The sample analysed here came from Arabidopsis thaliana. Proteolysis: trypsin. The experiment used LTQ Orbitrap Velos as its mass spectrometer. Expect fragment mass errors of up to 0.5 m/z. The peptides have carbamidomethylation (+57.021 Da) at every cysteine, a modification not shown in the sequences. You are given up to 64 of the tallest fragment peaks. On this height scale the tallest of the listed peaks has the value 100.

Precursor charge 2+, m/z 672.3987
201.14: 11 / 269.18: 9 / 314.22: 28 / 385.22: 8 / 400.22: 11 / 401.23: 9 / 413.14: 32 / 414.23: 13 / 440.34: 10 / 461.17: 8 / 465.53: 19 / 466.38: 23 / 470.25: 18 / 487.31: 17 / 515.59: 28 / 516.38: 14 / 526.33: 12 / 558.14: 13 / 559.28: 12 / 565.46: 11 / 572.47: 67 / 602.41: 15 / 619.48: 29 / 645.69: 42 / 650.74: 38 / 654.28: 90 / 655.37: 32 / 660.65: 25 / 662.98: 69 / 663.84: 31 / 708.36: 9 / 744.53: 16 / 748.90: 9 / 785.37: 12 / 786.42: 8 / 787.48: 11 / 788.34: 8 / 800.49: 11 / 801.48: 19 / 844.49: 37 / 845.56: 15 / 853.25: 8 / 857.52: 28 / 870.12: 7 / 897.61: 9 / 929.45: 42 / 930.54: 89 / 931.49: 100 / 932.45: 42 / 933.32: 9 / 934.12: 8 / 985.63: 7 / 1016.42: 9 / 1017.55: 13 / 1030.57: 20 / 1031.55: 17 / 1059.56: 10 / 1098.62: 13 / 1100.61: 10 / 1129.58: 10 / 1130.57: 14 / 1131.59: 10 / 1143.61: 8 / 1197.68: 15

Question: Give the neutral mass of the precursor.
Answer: First m/z − 1.00728, then × 2: 1342.783 Da.

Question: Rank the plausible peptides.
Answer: SLLVSGGKDQLVK [99%]

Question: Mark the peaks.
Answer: [(201.14, "b2"), (314.22, "b3"), (385.22, "a4"), (413.14, "b4"), (466.38, "y9^2"), (470.25, "y4-NH3"), (487.31, "y4"), (572.47, "y11^2"), (602.41, "y5"), (662.98, "p-H2O^2"), (787.48, "y7"), (844.49, "y8"), (845.56, "y8+i"), (857.52, "b9"), (931.49, "y9"), (932.45, "y9+i"), (985.63, "b10"), (1030.57, "y10"), (1031.55, "y10+i"), (1098.62, "b11"), (1143.61, "y11"), (1197.68, "b12")]

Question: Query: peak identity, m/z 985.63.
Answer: Identity of m/z 985.63: b10 - the first 10 residues (SLLVSGGKDQ), charge 1+.

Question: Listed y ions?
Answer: y4, y5, y7, y8, y9, y10 and y11.

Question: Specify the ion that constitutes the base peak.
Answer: At m/z 931.49 the ion is y9, which denotes the last 9 residues (SGGKDQLVK), charge 1+.